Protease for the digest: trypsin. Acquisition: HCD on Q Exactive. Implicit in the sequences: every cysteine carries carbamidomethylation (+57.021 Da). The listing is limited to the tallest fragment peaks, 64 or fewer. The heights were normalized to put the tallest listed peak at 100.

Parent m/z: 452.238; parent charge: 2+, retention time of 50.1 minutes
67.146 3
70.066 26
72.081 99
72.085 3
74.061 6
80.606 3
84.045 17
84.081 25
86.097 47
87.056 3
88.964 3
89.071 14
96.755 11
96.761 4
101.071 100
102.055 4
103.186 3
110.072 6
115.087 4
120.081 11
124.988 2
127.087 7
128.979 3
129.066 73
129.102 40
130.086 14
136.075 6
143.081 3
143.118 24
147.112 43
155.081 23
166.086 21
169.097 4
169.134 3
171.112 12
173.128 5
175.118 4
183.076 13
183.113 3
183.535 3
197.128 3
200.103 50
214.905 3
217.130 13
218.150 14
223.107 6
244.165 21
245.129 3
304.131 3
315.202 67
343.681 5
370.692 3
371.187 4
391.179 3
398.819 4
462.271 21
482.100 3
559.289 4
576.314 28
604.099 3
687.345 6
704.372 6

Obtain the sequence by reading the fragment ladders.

The neutral mass is 902.461 Da for the 2+ precursor at m/z 452.238.

y ions, from the C-terminus, starting at water plus a proton (19.018):
y1 147.112: +128.094 = K
y2 218.150: +71.038 = A
y3 315.202: +97.052 = P
y4 462.271: +147.069 = F
y5 576.314: +114.043 = N
y6 704.372: +128.058 = Q
Remaining mass between the last y ion and MH+: 199.10 = a gap (could be A + Q, in either order)

The b ions, taken from the N-terminus, build up from a proton (1.007):
b 129.066: +128.059 = a gap (could be Q, or A + G, in either order)
b 200.103: +71.037 = A

Putting the steps together: {128.059}AQNFPAK. This is not a full sequence.

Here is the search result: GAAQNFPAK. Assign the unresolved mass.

128.059: GA, 128.059 by calculation
The whole peptide comes to 902.461 Da, against 902.461 measured.

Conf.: almost certain
Fragment assignments: 147.112 (y1); 218.150 (y2); 315.202 (y3); 462.271 (y4); 576.314 (y5); 704.372 (y6); 129.066 (b2); 200.103 (b3); 129.102 (y1-18); 130.086 (y1-17); 559.289 (y5-17); 687.345 (y6-17); 101.071 (a2); 115.087 (int AA-28); 143.081 (int AA); 169.097 (int PA); 245.129 (int FP); 70.066 (immonium P); 84.045 (immonium Q-17); 84.081 (immonium K-17); 87.056 (immonium N); 120.081 (immonium F)